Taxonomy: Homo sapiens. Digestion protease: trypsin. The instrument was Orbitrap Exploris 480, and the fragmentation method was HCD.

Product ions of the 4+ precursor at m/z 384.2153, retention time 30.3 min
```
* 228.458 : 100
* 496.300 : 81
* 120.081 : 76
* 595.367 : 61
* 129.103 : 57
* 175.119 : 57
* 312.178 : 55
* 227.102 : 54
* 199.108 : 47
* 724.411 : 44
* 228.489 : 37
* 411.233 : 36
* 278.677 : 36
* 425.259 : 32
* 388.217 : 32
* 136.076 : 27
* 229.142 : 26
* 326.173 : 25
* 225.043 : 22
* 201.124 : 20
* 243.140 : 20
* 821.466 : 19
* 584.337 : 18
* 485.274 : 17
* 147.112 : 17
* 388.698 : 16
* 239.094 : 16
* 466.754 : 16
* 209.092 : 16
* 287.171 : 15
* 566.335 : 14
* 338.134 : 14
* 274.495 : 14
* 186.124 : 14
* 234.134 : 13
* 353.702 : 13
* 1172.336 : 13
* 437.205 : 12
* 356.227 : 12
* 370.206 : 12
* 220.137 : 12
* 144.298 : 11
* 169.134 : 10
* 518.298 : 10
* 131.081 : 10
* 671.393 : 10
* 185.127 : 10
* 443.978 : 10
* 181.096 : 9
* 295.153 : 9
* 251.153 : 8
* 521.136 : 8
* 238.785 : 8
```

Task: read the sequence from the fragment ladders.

The precursor is at m/z 384.2153, its charge is 4+, and its neutral mass is 1532.832 Da.

y ladder as read from the C-terminus, with water plus a proton (19.018) as the base:
y1 175.119: +156.101 = R
y2 312.178: +137.059 = H
y3 425.259: +113.081 = L/I
y4 496.300: +71.041 = A
y5 595.367: +99.067 = V
y6 724.411: +129.044 = E
y7 821.466: +97.055 = P
Last y ion to whole peptide (MH+): 712.37 = a gap that this step does not resolve

The b ions, taken from the N-terminus, build up from a proton (1.007):
b 287.171: +286.164 = a gap that this step does not resolve
b 388.217: +101.046 = T
b 485.274: +97.057 = P
b 584.337: +99.063 = V

Joining the ladders at b 584.337 and y 821.466: 129.04 = E

So far the sequence reads (286.164 Da)TPVEPEVALHR, with masses in place of the unread parts. L is written for L/I.

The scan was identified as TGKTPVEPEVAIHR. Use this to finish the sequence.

The gap of 286.164 is TGK, calculated 286.164.
The whole peptide comes to 1532.831 Da, against 1532.832 measured.

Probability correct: 0.99
Ion assignments:
131.081	a2
175.119	y1
181.096	int. TP-H2O
185.127	int. AI
186.124	int. GK
199.108	int. TP
209.092	int. EP-H2O
227.102	int. EP
234.134	b5-H2O(2+)
243.140	b5(2+)
251.153	int. IH
274.495	y7(3+)
287.171	b3
295.153	y2-NH3
312.178	y2
326.173	int. PVE
353.702	y6-H2O(2+)
370.206	b4-H2O
388.217	b4
411.233	y7(2+)
425.259	y3
466.754	y8-H2O(2+)
485.274	b5
496.300	y4
566.335	b6-H2O
584.337	b6
595.367	y5
724.411	y6
821.466	y7